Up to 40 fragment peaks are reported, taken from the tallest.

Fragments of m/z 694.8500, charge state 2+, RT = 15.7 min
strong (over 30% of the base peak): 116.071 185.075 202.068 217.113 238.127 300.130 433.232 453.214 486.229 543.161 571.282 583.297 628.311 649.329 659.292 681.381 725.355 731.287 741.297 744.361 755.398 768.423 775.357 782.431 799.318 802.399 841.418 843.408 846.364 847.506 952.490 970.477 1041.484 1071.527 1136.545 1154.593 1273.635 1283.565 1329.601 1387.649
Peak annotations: {"116.071": "y1", "628.311": "b13-18^2", "1273.635": "b13", "1071.527": "b11", "970.477": "b10", "775.357": "y8", "217.113": "y2", "1154.593": "b12-18", "486.229": "b5", "952.490": "b10-18", "841.418": "b9", "725.355": "b8-17"}
Peptide: DSSPVKAGVETTTP (near certain)
PTMs: none
Mass error: +1.7 ppm
Matched intensity: 37%
Bonds covered: 7 of 13
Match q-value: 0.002
Measured neutral mass: 1387.685 Da

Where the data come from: The biological source of the sample is Homo sapiens. Experimental condition: run type: fraction series; strain: IHW09043; material: HLA-homozygous B lymphoblastoid cells; medium: RPMI with 15% fetal bovine serum and sodium pyruvate; extract: HLA-DQ-bound peptides (SPVL3 antibody affinity eluate); fraction: RP-HPLC fraction 16. The peptides were measured without protease digestion. Tandem mass spectra were obtained on TripleTOF 5600.